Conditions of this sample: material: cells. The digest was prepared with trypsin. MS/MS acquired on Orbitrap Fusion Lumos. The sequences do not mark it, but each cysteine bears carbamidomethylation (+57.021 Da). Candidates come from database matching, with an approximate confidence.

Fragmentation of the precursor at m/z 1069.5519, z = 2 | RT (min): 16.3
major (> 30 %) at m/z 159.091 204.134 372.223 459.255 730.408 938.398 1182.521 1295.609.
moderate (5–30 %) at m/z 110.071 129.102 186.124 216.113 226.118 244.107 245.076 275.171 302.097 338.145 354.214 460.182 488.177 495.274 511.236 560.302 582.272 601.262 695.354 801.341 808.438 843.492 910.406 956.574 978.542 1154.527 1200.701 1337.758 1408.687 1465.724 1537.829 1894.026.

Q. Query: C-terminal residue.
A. Lysine, written K.

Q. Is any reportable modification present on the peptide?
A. No modification to report.

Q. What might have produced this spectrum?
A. DEGWLAEHMLILGITSPAGK (99%)

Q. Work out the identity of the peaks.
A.
imm(H) 110.07
y1-H2O 129.10
imm(W) 159.09
y2-H2O 186.12
y2 204.13
internal GW-CO 216.11
internal PAG 226.12
internal GW 244.11
b2 245.08
y3 275.17
b3 302.10
internal AEH 338.15
y4-H2O 354.21
y4 372.22
y5 459.26
a4 460.18
b4 488.18
internal HMLI 495.27
internal EHML 511.24
y6 560.30
b5 601.26
y8 730.41
b7 801.34
y9 843.49
a8 910.41
b8 938.40
y10 956.57
a10 1154.53
b10 1182.52
y12 1200.70
b11 1295.61
y13 1337.76
b12 1408.69
b13 1465.72
y15 1537.83
y18 1894.03